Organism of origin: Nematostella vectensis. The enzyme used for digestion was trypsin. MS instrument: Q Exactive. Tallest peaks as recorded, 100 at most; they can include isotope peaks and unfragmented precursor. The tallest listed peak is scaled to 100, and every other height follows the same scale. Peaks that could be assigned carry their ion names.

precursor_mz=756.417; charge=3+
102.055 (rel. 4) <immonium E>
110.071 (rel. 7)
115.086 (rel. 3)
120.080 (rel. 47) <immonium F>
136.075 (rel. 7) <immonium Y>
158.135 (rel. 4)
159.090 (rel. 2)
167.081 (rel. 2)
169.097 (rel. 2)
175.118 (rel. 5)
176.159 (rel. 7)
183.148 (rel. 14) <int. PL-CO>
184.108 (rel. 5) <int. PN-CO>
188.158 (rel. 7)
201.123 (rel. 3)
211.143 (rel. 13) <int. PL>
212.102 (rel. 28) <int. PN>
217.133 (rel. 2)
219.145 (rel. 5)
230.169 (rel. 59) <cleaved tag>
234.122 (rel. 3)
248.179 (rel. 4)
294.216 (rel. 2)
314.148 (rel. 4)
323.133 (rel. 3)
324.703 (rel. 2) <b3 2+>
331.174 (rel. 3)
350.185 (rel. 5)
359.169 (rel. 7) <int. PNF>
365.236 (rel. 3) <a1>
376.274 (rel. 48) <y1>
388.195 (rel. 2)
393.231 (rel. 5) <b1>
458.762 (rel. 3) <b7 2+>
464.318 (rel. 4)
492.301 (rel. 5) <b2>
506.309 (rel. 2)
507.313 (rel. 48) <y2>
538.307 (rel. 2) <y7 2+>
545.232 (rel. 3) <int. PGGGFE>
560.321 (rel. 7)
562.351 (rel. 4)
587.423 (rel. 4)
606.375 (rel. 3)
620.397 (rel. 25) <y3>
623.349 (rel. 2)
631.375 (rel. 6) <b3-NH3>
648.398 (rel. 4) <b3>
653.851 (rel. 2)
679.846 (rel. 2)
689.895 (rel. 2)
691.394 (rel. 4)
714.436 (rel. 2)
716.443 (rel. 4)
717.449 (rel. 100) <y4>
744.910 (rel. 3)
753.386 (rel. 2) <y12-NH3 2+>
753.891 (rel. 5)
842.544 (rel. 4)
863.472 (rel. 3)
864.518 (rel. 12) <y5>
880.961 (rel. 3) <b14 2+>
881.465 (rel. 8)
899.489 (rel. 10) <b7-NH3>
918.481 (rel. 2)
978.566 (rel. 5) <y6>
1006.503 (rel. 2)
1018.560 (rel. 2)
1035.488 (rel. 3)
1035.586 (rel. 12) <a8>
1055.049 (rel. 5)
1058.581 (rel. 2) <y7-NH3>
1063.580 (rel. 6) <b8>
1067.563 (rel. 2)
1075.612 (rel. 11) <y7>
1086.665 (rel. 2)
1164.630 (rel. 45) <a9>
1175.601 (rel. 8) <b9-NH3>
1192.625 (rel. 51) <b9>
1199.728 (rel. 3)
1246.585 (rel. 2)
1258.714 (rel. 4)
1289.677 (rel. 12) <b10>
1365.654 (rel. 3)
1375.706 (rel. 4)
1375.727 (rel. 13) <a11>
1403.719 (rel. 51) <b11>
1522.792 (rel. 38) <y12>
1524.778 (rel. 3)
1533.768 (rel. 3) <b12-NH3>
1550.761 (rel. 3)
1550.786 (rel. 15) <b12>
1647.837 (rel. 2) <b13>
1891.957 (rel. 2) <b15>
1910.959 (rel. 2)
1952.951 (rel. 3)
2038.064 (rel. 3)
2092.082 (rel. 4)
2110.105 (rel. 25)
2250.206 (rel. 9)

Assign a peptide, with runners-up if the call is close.
  (tmt)-YVRPGGGFEPNFPLMK(tmt): 0.99

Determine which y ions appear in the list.
y1, y2, y3, y4, y5, y6, y7 and y12.

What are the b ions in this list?
b1, b2, b3, b7, b8, b9, b10, b11, b12, b13, b14 and b15.

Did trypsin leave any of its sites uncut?
None present.